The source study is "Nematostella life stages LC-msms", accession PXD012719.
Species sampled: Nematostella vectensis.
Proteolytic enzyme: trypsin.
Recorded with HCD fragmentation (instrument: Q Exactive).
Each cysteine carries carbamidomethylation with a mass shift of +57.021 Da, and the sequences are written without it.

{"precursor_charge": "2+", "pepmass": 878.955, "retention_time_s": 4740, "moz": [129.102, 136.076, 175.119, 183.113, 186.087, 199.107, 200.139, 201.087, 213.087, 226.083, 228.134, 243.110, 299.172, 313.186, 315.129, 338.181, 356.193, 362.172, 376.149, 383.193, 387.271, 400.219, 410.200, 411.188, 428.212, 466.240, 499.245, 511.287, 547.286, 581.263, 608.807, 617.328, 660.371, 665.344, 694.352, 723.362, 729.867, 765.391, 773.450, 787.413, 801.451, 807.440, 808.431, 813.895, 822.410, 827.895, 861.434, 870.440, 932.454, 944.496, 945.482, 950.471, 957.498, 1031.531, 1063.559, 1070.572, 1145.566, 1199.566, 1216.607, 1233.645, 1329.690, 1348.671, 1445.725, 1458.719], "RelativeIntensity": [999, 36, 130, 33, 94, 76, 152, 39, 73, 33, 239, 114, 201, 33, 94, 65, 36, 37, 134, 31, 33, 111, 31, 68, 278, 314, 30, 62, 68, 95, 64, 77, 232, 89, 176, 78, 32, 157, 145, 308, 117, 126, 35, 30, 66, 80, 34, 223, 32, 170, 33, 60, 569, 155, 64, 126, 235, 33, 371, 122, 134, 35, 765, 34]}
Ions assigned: y1 = 175.119, y2 = 338.181, y3 = 466.240, y4 = 581.263, y5 = 694.352, y6 = 807.440, y7 = 944.496, y8 = 1031.531, y9 = 1145.566, y10 = 1216.607, y10++ = 608.807, y11 = 1329.690, y11++ = 665.344, y12 = 1458.719, y12++ = 729.867, y13++ = 765.391, y14++ = 822.410, b2 = 228.134, b3 = 299.172, b4 = 428.212, b9 = 950.471, b10 = 1063.559, y10-NH3 = 1199.566, y14-NH3++ = 813.895, b4-H2O = 410.200, b4-NH3 = 411.188, b9-H2O = 932.454, a2 = 200.139, a4 = 400.219, p-NH3++ = 870.440, int(NA) = 186.087, int(AE) = 201.087, int(NAE) = 315.129, imm. Y = 136.076
Best hit: LNAEIANSHILDQYR
Certainty: high
Chemical formula: C76H121N23O25; Monoisotopic mass: 1755.8904 Da; Explained intensity: 48%; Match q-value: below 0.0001; Organism: Nematostella vectensis; Residues whose order the peaks leave open: none